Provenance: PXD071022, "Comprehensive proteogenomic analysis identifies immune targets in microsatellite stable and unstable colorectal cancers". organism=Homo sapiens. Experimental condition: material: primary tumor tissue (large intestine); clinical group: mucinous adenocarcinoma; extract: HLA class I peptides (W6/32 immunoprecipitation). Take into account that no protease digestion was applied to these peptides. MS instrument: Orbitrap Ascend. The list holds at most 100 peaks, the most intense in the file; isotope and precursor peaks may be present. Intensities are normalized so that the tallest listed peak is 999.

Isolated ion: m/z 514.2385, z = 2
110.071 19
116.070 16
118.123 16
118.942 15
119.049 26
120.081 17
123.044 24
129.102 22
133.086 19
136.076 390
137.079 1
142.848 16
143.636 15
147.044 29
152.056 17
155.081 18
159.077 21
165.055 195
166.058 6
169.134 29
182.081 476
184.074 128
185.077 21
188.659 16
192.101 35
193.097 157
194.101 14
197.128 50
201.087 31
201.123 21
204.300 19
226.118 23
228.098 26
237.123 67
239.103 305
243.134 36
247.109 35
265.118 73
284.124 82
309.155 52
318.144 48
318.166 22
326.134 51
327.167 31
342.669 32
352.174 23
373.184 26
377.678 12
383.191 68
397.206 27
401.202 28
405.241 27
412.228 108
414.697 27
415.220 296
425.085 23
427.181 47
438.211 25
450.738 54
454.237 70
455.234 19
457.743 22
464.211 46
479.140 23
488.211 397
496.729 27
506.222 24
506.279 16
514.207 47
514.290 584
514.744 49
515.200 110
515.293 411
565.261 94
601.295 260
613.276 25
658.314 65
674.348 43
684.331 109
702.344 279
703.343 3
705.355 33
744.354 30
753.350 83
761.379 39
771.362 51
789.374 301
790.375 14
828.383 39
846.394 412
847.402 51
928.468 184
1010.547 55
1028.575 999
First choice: RTDDITSGY, secure
Mods: none
Chemical formula: C42H66N12O18
Monoisotopic mass: 1026.4618 Da
From protein: Neuron navigator 2 (NAV2, Q8IVL1)
Species: Homo sapiens
Neutral mass: 1026.462 Da
Stretches of unproven order: R1-D3
What each peak is: 182.081 [y1] | 239.103 [y2] | 326.134 [y3] | 427.181 [y4] | 373.184 [b3] | 488.211 [b4] | 601.295 [b5] | 702.344 [b6] | 789.374 [b7] | 846.394 [b8] | 684.331 [b6-H2O] | 342.669 [b6-H2O(2+)] | 771.362 [b7-H2O] | 828.383 [b8-H2O] | 414.697 [b8-H2O(2+)] | 674.348 [a6] | 761.379 [a7] | 136.076 [immonium Y] | 137.079 [immonium Y M+1] | 703.343 [b6 M+1] | 790.375 [b7 M+1] | 847.402 [b8 M+1]